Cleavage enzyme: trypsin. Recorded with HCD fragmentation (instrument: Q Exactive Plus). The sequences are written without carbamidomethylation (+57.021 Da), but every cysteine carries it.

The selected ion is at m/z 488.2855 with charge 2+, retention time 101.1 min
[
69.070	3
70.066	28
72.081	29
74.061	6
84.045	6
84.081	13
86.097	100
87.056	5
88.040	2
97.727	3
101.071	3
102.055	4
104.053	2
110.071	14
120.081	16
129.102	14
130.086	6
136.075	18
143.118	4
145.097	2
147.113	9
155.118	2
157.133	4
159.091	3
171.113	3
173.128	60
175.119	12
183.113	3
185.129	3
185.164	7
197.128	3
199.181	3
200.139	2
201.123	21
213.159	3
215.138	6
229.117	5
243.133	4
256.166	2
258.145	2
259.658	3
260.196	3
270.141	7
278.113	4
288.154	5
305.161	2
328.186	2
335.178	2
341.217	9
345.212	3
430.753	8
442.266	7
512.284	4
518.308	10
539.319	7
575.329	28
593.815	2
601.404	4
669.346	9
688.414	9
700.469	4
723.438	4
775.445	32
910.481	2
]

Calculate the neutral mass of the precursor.
Subtract 1.00728 from the m/z and multiply the result by 2: 974.556 Da.

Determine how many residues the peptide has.
It has 9 residues.

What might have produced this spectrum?
SLSLGPVFR, probability 99%

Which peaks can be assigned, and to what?
70.066 imm(P) | 72.081 imm(V) | 86.097 imm(L/I) | 120.081 imm(F) | 143.118 internal LG-CO | 171.113 internal LG | 173.128 a(2) | 175.119 y(1) | 183.113 b(2)-H2O | 197.128 internal PV | 201.123 b(2) | 258.145 internal SLG | 259.658 y(4)^2 | 270.141 b(3)-H2O | 288.154 b(3) | 305.161 y(2)-NH3 | 518.308 y(4) | 575.329 y(5) | 688.414 y(6) | 775.445 y(7)

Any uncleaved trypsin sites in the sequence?
No, none.

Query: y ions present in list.
y1, y4, y5, y6 and y7.